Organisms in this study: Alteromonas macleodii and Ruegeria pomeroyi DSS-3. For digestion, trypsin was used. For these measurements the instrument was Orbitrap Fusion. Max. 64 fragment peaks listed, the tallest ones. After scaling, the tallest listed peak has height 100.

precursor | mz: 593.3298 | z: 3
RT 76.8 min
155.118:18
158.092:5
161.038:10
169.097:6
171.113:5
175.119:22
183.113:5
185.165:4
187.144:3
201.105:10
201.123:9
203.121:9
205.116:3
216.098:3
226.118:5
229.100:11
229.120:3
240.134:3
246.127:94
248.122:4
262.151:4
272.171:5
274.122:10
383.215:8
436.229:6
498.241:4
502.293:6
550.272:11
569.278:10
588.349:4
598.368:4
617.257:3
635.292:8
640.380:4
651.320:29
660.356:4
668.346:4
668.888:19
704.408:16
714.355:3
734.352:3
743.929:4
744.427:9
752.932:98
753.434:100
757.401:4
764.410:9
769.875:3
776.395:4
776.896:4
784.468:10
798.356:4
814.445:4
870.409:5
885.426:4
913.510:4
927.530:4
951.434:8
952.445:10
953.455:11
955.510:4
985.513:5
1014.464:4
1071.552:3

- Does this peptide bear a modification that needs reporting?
  Yes. The peptide carries the following: carbamidomethylation on C1.

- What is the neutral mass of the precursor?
  In daltons, 1776.968, from (m/z − 1.00728) × 3.

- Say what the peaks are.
  158.092 [y1-NH3] | 169.097 [PA internal] | 171.113 [VA internal] | 175.119 [y1] | 226.118 [PAG internal] | 246.127 [a2] | 274.122 [b2] | 502.293 [y15+++] | 588.349 [y6] | 640.380 [y12++] | 668.888 [y13++] | 704.408 [y14++] | 743.929 [y15-H2O++] | 744.427 [y15-NH3++] | 752.932 [y15++] | 753.434 [y15++ 13C] | 784.468 [y8] | 913.510 [y9]

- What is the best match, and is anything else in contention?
    C[Carbamidomethyl]IPAGPLREPVATGLAR | 99%
Probable second peptide in the scan: AAEKGWAGNELTNFNR (3+), giving 436.229 [y3] | 550.272 [y4] | 651.320 [y5] | 714.355 [b7] | 764.410 [y6] | 885.426 [b9] | 1014.464 [b10]